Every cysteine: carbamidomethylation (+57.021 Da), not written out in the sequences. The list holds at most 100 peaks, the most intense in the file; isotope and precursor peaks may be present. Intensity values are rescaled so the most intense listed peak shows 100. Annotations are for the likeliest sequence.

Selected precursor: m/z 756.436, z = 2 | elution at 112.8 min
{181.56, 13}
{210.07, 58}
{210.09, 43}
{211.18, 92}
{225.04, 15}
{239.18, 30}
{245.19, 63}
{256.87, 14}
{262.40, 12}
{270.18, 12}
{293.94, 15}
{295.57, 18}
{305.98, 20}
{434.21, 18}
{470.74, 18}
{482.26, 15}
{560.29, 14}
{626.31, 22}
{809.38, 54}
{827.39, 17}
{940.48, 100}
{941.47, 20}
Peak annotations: y2 +LL (245.19) | b2 +(+26)-IV (239.18) | b4 +NE (482.26) | b6 +GS (626.31) | b8 +SN (827.39) | b9 +I (940.48) | b8-H2O (809.38) | a2 (211.18) | b9 iso1 (941.47)
Best candidate: (+26)-IVNEGSSNIITILL
Confidence: 35%

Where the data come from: The biological source of the sample is Clostridioides difficile 630. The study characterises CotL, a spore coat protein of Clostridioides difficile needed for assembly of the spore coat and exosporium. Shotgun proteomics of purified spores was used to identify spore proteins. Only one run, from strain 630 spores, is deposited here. Sample details: strain: 630; material: spores; extract: total spore proteins, urea 8 M. Proteins were proteolysed with trypsin. Note that the data were acquired on Q Exactive HF with HCD fragmentation.